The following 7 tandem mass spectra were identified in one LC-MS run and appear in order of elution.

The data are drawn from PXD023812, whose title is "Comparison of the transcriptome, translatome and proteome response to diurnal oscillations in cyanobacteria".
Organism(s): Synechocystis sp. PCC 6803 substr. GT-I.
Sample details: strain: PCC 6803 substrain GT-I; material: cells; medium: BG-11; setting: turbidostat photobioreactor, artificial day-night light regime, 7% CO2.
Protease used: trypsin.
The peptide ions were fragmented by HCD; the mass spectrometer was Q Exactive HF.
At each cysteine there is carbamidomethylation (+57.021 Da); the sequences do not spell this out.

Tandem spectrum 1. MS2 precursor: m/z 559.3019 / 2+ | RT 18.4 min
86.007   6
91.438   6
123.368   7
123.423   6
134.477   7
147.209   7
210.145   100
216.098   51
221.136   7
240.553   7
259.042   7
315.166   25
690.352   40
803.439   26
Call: SQVITQGTQR (90%)
Assignments:
- 216.10: b2
- 315.17: b3
- 690.35: y6
- 803.44: y7

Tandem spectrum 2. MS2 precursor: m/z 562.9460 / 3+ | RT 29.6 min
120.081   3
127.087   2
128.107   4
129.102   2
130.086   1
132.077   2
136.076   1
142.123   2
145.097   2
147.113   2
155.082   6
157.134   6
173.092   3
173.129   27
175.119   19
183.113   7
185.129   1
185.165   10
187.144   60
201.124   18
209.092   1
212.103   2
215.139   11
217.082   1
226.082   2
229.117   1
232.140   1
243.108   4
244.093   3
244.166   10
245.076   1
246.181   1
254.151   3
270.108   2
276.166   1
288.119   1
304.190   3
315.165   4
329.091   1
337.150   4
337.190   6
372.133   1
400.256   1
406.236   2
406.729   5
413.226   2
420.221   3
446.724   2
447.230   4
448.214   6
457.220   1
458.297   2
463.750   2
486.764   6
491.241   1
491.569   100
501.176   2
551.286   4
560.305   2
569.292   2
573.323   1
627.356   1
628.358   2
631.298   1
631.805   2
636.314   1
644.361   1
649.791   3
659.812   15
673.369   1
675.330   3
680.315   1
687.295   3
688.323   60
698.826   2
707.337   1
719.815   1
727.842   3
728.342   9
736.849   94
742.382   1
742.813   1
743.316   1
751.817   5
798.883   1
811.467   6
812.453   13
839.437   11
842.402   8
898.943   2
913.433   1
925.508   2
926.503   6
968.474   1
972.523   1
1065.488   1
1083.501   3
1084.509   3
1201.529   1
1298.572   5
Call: TIPGGCEGIENRLDR (99%)
Assignments:
- 127.09: PG-CO internal
- 155.08: PG internal
- 175.12: y1
- 187.14: a2
- 201.12: LD-CO internal
- 212.10: PGG internal
- 215.14: b2
- 226.08: EN-H2O internal
- 229.12: LD internal
- 244.09: EN internal
- 337.19: y5++
- 372.13: PGGC internal
- 486.76: y8++
- 491.57: y13+++
- 501.18: PGGCE internal
- 551.29: y9++
- 631.30: y10++
- 631.81: y10++ iso1
- 659.81: y11++
- 673.37: y5
- 688.32: y12++
- 727.84: y13-H2O++
- 728.34: y13-NH3++
- 736.85: y13++
- 972.52: y8

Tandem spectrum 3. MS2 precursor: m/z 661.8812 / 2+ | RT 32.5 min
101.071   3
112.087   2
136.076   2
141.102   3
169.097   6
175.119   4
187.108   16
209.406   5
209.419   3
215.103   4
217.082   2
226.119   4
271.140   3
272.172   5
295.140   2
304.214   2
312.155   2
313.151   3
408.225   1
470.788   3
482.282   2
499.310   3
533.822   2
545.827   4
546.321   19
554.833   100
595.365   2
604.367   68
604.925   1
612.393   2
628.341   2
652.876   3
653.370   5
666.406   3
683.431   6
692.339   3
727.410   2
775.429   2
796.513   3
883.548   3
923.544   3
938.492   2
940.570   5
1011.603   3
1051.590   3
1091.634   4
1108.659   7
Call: DVPAGSLAIARPR (99%)
Assignments:
- 112.09: immonium R-NH3
- 141.10: PA-CO internal
- 169.10: PA internal
- 175.12: y1
- 187.11: a2
- 215.10: b2
- 226.12: PAG internal
- 272.17: y2
- 312.16: b3
- 313.15: PAGS internal
- 470.79: y9++
- 482.28: y4-NH3
- 499.31: y4
- 545.83: y11-H2O++
- 546.32: y11-NH3++
- 554.83: y11++
- 595.37: y5-NH3
- 604.37: y12++
- 612.39: y5
- 652.88: precursor-H2O++
- 653.37: precursor-NH3++
- 666.41: y6-NH3
- 683.43: y6
- 796.51: y7
- 883.55: y8
- 923.54: y9-NH3
- 940.57: y9
- 1011.60: y10
- 1051.59: b11
- 1091.63: y11-NH3
- 1108.66: y11

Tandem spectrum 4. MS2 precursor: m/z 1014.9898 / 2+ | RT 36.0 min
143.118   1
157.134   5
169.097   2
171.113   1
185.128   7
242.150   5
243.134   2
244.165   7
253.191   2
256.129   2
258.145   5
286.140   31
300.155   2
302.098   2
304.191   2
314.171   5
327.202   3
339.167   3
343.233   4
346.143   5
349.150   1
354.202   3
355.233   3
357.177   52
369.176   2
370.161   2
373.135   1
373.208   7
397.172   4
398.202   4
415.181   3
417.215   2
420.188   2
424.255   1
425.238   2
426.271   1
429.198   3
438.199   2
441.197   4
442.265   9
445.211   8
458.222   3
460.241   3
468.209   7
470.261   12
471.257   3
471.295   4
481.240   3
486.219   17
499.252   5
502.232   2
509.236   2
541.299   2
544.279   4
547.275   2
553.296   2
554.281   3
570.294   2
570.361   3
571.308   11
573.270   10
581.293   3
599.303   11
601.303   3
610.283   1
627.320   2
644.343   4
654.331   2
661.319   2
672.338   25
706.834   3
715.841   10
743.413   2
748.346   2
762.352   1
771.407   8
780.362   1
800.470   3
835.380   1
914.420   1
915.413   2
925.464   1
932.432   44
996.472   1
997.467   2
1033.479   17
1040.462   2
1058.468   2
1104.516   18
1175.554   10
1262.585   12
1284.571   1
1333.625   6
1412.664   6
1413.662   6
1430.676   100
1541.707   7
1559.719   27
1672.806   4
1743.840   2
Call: DGIAIEPASAATPSSNSSPEK (99%)
Assignments:
- 143.12: GI-CO internal
- 157.13: IA-CO internal
- 169.10: PA internal
- 171.11: GI internal
- 185.13: IA internal
- 242.15: GIA internal
- 243.13: IE internal
- 256.13: PAS internal
- 258.15: a3
- 286.14: b3
- 314.17: AIE internal
- 339.17: b4-H2O
- 355.23: GIAI internal
- 357.18: b4
- 373.21: y3
- 398.20: PASAA internal
- 442.27: a5
- 460.24: y4
- 470.26: b5
- 499.25: PASAAT internal
- 547.28: y5
- 571.31: a6
- 581.29: b6-H2O
- 599.30: b6
- 661.32: y6
- 706.83: y15-H2O++
- 715.84: y15++
- 748.35: y7
- 780.36: y16++
- 835.38: y8
- 914.42: y9-H2O
- 915.41: y9-NH3
- 925.46: b10
- 932.43: y9
- 1033.48: y10
- 1104.52: y11
- 1175.55: y12
- 1262.59: y13
- 1333.63: y14
- 1412.66: y15-H2O
- 1413.66: y15-H2O iso1
- 1430.68: y15
- 1541.71: y16-H2O
- 1559.72: y16
- 1672.81: y17
- 1743.84: y18

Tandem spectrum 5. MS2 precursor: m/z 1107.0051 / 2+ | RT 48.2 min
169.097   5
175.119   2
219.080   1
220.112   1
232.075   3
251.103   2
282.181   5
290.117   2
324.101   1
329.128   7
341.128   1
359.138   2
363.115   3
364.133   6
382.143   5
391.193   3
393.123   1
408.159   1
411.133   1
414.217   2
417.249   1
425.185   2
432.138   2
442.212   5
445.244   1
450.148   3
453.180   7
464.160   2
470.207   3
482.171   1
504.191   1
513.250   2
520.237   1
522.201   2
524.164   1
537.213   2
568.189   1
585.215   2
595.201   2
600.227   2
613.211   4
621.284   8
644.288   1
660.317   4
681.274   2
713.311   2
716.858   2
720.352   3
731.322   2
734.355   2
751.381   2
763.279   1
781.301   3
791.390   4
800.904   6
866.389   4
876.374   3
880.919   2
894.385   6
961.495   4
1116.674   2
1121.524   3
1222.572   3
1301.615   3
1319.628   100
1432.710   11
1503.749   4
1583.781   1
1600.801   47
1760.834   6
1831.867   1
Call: YSMACPALPTCGLAVTESER (99%)
Assignments:
- 169.10: PA internal
- 175.12: y1
- 219.08: SM internal
- 232.08: AC internal
- 251.10: b2
- 282.18: PAL internal
- 290.12: SMA internal
- 329.13: ACP internal
- 341.13: PTC-H2O internal
- 359.14: PTC internal
- 363.12: MAC internal
- 364.13: b3-H2O
- 382.14: b3
- 391.19: y3
- 425.19: a4
- 442.21: CPAL internal
- 450.15: SMAC internal
- 453.18: b4
- 520.24: y4
- 585.22: a5
- 595.20: b5-H2O
- 613.21: b5
- 621.28: y5
- 660.32: y12++
- 716.86: y13++
- 720.35: y6
- 781.30: b7
- 791.39: y7
- 800.90: y15++
- 866.39: a8
- 876.37: b8-H2O
- 880.92: y16++
- 894.39: b8
- 961.50: y9
- 1121.52: y10
- 1222.57: y11
- 1301.62: y12-H2O
- 1319.63: y12
- 1432.71: y13
- 1503.75: y14
- 1583.78: y15-NH3
- 1600.80: y15
- 1760.83: y16
- 1831.87: y17

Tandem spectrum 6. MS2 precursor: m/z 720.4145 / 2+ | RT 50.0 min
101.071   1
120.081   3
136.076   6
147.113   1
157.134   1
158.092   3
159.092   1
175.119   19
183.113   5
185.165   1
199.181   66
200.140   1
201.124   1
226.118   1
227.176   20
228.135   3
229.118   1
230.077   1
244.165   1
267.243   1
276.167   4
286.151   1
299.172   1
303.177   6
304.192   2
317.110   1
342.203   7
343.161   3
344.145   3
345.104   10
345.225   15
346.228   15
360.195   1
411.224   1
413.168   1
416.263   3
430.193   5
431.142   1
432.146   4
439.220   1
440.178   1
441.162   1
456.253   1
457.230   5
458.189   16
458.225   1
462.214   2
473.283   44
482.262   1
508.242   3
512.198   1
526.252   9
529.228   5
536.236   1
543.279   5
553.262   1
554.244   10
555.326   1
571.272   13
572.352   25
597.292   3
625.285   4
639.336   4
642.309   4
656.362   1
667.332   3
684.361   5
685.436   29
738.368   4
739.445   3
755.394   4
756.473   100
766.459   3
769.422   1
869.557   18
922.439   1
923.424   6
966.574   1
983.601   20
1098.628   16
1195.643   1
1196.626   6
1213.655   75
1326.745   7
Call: IIDDNIALVGLQR (99%)
Assignments:
- 101.07: immonium Q
- 158.09: y1-NH3
- 175.12: y1
- 199.18: a2
- 200.14: NI-CO internal
- 201.12: ID-CO internal
- 227.18: b2
- 228.14: NI internal
- 229.12: ID internal
- 230.08: DN internal
- 286.15: y2-NH3
- 299.17: NIA internal
- 303.18: y2
- 342.20: b3
- 343.16: DNI internal
- 344.15: IDD internal
- 345.10: DDN internal
- 416.26: y3
- 439.22: b4-H2O
- 456.25: y4-NH3
- 457.23: b4
- 458.19: IDDN internal
- 473.28: y4
- 543.28: a5
- 553.26: b5-H2O
- 554.24: b5-NH3
- 555.33: y5-NH3
- 571.27: b5
- 572.35: y5
- 656.36: a6
- 667.33: b6-NH3
- 684.36: b6
- 685.44: y6
- 738.37: b7-NH3
- 739.45: y7-NH3
- 755.39: b7
- 756.47: y7
- 869.56: y8
- 966.57: y9-NH3
- 983.60: y9
- 1098.63: y10
- 1195.64: y11-H2O
- 1196.63: y11-NH3
- 1213.66: y11
- 1326.75: y12

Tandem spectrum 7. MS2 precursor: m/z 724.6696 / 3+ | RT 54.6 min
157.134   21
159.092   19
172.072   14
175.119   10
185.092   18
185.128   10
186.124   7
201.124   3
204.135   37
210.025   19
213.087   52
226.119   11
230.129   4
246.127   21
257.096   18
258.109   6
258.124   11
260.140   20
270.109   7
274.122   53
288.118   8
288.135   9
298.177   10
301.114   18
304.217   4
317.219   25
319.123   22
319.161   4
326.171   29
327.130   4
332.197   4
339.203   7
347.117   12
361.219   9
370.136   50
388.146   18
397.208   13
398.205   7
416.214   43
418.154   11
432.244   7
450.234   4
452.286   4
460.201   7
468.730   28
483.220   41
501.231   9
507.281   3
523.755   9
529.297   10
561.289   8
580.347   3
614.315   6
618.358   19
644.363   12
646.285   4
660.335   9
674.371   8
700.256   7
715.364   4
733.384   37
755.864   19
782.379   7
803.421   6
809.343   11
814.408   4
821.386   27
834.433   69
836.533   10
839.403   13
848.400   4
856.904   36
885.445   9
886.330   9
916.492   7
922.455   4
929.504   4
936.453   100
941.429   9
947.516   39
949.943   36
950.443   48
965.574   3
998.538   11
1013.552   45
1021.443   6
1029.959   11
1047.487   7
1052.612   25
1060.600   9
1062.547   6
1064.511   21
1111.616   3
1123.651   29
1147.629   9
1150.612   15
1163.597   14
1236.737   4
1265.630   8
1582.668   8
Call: ICWAMNMDHPLELEDLGK (99%)
Assignments:
- 159.09: immonium W
- 186.12: y2-H2O
- 204.14: y2
- 246.13: a2
- 274.12: b2
- 317.22: y3
- 418.15: CWA internal
- 432.24: y4
- 460.20: b3
- 507.28: y9++
- 561.29: y5
- 674.37: y6
- 755.86: y13++
- 803.42: y7
- 821.39: y14++
- 856.90: y15++
- 916.49: y8
- 941.43: y16-NH3++
- 949.94: y16++
- 950.44: y16++ iso1
- 1013.55: y9
- 1021.44: y17-NH3++
- 1029.96: y17++
- 1150.61: y10
- 1265.63: y11